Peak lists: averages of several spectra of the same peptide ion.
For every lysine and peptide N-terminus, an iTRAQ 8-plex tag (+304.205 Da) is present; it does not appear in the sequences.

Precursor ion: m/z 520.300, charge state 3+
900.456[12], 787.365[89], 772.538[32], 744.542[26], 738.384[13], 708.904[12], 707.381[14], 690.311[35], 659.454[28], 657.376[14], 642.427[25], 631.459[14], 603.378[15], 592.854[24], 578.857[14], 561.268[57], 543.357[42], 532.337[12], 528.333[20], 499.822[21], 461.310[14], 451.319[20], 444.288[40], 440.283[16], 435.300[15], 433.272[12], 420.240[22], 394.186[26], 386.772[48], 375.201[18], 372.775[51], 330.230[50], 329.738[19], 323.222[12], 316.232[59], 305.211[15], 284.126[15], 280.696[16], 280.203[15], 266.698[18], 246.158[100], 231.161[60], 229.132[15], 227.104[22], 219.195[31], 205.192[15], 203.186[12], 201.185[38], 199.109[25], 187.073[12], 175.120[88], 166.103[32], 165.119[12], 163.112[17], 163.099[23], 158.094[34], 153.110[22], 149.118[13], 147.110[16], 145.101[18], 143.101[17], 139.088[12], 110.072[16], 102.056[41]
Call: RVVLPEGEEAR - confident, 99%
Molecular formula: C60[13C]7H115N20[15N]O21 | Theoretical neutral mass: 1557.8782 Da | Share of listed intensity explained: 61% | Organism: Escherichia coli
Marked peaks: immonium E at 102.056; y1-17 at 158.094; y1 at 175.120; int. EG at 187.073; int. PE-28 at 199.109; int. PE at 227.104; y2-17 at 229.132; b1^2+ at 231.161; y2 at 246.158; b2^2+ at 280.696; int. PEG at 284.126; intact tag at 305.211; b3^2+ at 330.230; y3 at 375.201; b4^2+ at 386.772; y7^2+ at 394.186; b5^2+ at 435.300; b6^2+ at 499.822; b7^2+ at 528.333; b2-17 at 543.357; y5 at 561.268; b8^2+ at 592.854; a3 at 631.459; b3-17 at 642.427; b9^2+ at 657.376; b3 at 659.454; y6 at 690.311; a4 at 744.542; b4 at 772.538; y7 at 787.365; y8 at 900.456

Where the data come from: Derived from Escherichia coli. Fragmentation was carried out by HCD.